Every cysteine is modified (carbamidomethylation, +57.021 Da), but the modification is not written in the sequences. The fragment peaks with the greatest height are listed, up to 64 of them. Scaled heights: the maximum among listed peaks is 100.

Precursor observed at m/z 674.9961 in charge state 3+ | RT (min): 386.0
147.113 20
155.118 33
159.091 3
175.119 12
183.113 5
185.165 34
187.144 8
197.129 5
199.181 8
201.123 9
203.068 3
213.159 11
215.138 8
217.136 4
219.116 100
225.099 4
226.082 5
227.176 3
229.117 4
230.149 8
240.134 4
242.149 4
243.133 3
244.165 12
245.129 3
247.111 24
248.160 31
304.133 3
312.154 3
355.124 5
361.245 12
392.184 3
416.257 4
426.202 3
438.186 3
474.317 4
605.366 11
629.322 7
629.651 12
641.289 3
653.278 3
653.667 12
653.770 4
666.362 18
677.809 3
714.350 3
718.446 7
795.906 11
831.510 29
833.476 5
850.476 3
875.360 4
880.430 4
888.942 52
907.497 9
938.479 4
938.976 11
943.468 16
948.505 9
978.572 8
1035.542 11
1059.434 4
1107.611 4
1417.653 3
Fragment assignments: 147.113 = y1, 183.113 = b2-CH4SO, 187.144 = internal LT-CO, 197.129 = internal LT-H2O, 199.181 = internal LL-CO, 201.123 = internal LS, 203.068 = internal SD, 215.138 = internal LT, 219.116 = a2, 227.176 = internal LL, 229.117 = internal DI, 230.149 = y2-H2O, 240.134 = b3-CH4SO, 247.111 = b2, 248.160 = y2, 304.133 = b3, 361.245 = y3, 438.186 = b8 2+, 605.366 = y5, 653.278 = b12 2+, 653.667 = p-CH4SO 3+, 718.446 = y6, 795.906 = y14 2+, 833.476 = y7, 875.360 = b8, 880.430 = y16-NH3 2+, 888.942 = y16 2+, 938.479 = y17 2+, 948.505 = y8, 1035.542 = y9
Proposed sequence: M[Oxidation]VGEGRDNLSDDIMLLTK
Confidence in the match: secure, 99%
Runners-up: n/a
Error: -4.8 ppm
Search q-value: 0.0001
Protein match: Dyp-type peroxidase (TRIADDRAFT_20245, B3RLX2)
Residues: 262-279

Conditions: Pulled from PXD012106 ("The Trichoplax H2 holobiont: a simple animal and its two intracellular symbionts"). organism=Trichoplax sp. H2. Sample conditions: material: whole animals. Digest: trypsin. How were the spectra acquired? On Q Exactive, using HCD.